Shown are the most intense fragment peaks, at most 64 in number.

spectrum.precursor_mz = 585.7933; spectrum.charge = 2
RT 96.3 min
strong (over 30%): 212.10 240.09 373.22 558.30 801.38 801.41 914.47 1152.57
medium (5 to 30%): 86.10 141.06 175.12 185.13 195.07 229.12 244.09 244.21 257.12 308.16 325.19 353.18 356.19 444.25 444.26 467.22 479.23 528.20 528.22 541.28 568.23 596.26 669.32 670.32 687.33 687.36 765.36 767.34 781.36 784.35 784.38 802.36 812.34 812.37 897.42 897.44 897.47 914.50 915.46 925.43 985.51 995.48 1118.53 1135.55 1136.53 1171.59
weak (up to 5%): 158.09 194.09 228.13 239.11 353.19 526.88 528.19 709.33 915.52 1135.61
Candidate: [Carbamidomethyl]-QALNENAPTR
Posterior probability: 75%
Not ruled out: none found
Observed mass: 1169.572 Da
Fragment assignments:
801.38,y7
914.47,y8
240.09,b2-NH3
373.22,y3
558.30,y5
784.35,y7-NH3
687.33,y6
353.18,b3-NH3
356.19,y3-NH3
444.26,y4
985.51,y9
229.12,a2
175.12,y1
257.12,b2
670.32,y6-NH3
596.26,b5-NH3
541.28,y5-NH3
669.32,y6-H2O
467.22,b4-NH3
86.10,imm(L/I)
897.44,y8-NH3
709.33,b6-H2O
228.13,internal-LN

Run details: Sample details: organism: Helicobacter pylori. Digestion: trypsin.